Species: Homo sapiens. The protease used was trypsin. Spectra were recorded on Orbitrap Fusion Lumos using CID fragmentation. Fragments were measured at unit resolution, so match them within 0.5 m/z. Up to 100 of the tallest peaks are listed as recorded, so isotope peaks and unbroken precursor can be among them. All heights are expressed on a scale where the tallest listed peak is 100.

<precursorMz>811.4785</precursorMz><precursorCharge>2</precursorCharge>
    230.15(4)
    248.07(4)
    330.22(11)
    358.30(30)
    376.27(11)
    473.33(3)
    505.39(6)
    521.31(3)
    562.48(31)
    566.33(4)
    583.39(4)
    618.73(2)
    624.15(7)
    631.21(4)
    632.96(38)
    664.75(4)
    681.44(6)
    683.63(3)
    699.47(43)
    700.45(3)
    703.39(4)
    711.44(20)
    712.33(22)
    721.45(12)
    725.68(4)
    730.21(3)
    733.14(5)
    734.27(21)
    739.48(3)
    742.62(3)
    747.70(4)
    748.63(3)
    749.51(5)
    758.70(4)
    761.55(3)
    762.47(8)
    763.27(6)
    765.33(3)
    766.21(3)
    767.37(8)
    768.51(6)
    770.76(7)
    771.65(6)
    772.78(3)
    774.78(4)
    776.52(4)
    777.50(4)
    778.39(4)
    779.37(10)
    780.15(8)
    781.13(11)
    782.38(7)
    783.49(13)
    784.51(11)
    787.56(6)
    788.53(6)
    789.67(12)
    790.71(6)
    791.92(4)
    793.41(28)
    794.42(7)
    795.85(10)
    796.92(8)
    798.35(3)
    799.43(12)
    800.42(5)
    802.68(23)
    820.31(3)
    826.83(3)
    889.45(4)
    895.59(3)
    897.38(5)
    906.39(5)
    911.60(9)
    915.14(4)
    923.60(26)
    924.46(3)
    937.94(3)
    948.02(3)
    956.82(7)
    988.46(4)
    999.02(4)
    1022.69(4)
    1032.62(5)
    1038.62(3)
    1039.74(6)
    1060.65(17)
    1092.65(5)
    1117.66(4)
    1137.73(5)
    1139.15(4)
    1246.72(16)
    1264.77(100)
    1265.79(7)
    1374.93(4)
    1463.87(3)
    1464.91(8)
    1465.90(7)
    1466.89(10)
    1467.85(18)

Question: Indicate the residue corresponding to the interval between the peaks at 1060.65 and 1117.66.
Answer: The distance between the peaks is 57.01, which fits the residue mass of glycine (G), 57.02.

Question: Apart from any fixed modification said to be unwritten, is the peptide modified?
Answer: Yes, the peptide has a TMT 6/10/11-plex tag on the N-terminus and a TMT 6/10/11-plex tag on K10.

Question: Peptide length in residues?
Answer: Residues: 10.

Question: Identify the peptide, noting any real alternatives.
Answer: [TMT6plex]-QPQQVIHGEK[TMT6plex]
Assignment confidence: almost certain, 99%
Also possible: none found

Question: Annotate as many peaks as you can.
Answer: 330.22 (a1) | 358.30 (b1) | 376.27 (y1) | 505.39 (y2) | 562.48 (y3) | 566.33 (b3-NH3) | 583.39 (b3) | 632.96 (y9++) | 681.44 (y4-H2O) | 699.47 (y4) | 700.45 (y4 isotope) | 711.44 (b4) | 793.41 (b5-NH3) | 802.68 (precursor-H2O++) | 895.59 (a6) | 911.60 (y6) | 923.60 (b6) | 924.46 (b6 isotope) | 1022.69 (y7-NH3) | 1032.62 (a7) | 1039.74 (y7) | 1060.65 (b7) | 1117.66 (b8) | 1246.72 (b9) | 1264.77 (y9) | 1265.79 (y9 isotope)

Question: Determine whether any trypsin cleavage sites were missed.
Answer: None were missed.

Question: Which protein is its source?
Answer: Integrin alpha-3 (ITGA3, P26006), residues 412 to 421.

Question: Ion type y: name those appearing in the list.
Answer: y1, y2, y3, y4, y6, y7 and y9.